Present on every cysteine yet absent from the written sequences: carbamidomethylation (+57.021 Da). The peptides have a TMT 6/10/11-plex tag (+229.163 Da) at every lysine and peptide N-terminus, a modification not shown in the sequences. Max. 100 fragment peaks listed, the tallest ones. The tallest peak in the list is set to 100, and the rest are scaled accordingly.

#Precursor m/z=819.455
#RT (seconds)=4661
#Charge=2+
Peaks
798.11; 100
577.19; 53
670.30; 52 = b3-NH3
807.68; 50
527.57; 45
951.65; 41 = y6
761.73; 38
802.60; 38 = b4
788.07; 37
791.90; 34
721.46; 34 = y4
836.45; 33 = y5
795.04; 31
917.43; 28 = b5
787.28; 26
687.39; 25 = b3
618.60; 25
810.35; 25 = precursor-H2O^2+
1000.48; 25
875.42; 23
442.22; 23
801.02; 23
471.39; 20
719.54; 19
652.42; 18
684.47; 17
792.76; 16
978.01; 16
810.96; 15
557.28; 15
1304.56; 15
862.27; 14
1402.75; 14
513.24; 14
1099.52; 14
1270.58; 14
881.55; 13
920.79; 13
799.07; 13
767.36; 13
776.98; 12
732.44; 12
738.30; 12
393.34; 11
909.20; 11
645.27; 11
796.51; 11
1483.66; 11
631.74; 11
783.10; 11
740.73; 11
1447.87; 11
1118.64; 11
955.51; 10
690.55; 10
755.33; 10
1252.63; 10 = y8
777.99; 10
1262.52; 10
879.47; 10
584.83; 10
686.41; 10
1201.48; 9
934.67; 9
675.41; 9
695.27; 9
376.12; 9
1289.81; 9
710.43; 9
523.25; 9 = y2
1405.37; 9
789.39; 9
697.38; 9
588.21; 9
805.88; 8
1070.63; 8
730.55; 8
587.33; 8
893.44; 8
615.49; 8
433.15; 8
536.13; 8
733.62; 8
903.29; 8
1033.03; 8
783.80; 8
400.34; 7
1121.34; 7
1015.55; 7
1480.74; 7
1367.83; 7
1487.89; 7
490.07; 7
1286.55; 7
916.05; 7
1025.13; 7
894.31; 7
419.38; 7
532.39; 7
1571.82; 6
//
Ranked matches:
#1 RWDDDVVFK, 95%
Mods: only the fixed ones; Formula: C70[13C]8H118N16[15N]2O20; Backbone bonds with an ion: 5 of 8; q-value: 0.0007; Species: Homo sapiens; Order taken from the database: W2-D3, F8-K9

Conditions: The material is from Homo sapiens. Experimental condition: fraction: 5. Digestion was done with trypsin. These are CID spectra acquired on Orbitrap Fusion Lumos. Fragments were measured at unit resolution, so match them within 0.5 m/z.